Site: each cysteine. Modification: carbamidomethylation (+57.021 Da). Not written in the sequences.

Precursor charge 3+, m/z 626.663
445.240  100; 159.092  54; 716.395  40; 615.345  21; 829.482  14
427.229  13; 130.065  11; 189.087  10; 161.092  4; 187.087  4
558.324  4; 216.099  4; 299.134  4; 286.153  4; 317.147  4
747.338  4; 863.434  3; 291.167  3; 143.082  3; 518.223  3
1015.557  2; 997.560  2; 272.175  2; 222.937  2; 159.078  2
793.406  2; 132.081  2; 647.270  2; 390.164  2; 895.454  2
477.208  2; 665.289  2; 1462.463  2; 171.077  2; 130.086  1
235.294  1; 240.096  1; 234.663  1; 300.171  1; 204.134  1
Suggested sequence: STNSQFVVWLTGLPGSGK, probability 99%
PTMs: none
Elemental formula: C85H132N22O26
Intensity explained: 88%
Protein's organism: Nitrososphaera viennensis
Observed mass: 1876.967 Da
Order not shown by the fragments: S1-T2, N3-S4, P14-G15, G17-K18
Marked peaks: 130.086 -> y1-NH3, 159.078 -> internal-TG, 159.092 -> imm(W), 161.092 -> a2, 171.077 -> b2-H2O, 189.087 -> b2, 204.134 -> y2, 216.099 -> internal-TN, 272.175 -> internal-WL-CO, 286.153 -> internal-VW, 291.167 -> y3, 299.134 -> internal-PGSG, 300.171 -> internal-WL, 390.164 -> b4, 427.229 -> y5-H2O, 445.240 -> y5, 477.208 -> internal-NSQF, 518.223 -> b5, 558.324 -> y6, 615.345 -> y7, 665.289 -> b6, 716.395 -> y8, 747.338 -> b7-NH3, 829.482 -> y9, 863.434 -> b8, 1015.557 -> y10

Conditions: This one is from Nitrososphaera viennensis EN76. Recorded for this sample: strain: EN76; material: cells; treatment: copper limitation (TETA chelator); time: 13 days; extract: TRIzol protein extract. The peptides come from proteins digested with trypsin. Tandem mass spectra were obtained on Q Exactive Plus. Peaks come from MaxQuant's processed lists, in which most multiply charged fragments are given as 1+.